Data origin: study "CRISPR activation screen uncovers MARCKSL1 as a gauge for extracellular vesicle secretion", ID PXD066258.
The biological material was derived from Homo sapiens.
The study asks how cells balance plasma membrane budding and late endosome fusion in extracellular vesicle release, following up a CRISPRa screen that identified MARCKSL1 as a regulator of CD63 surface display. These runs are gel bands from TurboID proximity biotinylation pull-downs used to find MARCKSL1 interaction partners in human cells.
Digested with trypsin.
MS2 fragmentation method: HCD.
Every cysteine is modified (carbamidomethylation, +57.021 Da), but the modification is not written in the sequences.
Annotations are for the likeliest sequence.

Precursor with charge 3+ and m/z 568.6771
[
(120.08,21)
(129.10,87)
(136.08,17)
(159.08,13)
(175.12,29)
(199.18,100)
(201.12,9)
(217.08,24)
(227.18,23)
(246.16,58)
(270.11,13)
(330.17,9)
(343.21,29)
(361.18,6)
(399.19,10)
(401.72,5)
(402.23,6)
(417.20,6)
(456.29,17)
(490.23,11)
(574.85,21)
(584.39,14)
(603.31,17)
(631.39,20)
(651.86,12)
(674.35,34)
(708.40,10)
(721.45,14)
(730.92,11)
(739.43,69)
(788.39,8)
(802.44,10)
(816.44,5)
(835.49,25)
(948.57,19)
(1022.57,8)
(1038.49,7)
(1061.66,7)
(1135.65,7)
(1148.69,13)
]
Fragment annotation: 175.12 is y1, 246.16 is y2, 343.21 is y3, 456.29 is y4, 584.39 is y5, 721.45 is y6, 835.49 is y7, 948.57 is y8, 1061.66 is y9, 1148.69 is y10, 574.85 is y10++, 631.39 is y11++, 739.43 is y13++, 227.18 is b2, 730.92 is y13-NH3++, 199.18 is a2, 201.12 is internal-IS, 217.08 is internal-SE, 330.17 is internal-ISE, 417.20 is internal-SELS
Call: LISELSLLNHKLPAR (confident, 99%)
Elemental formula: C77H134N22O21; Error: +0.0 ppm; Bond coverage: 12 of 14; Observed mass: 1703.009 Da; Order taken from the database: S3-E4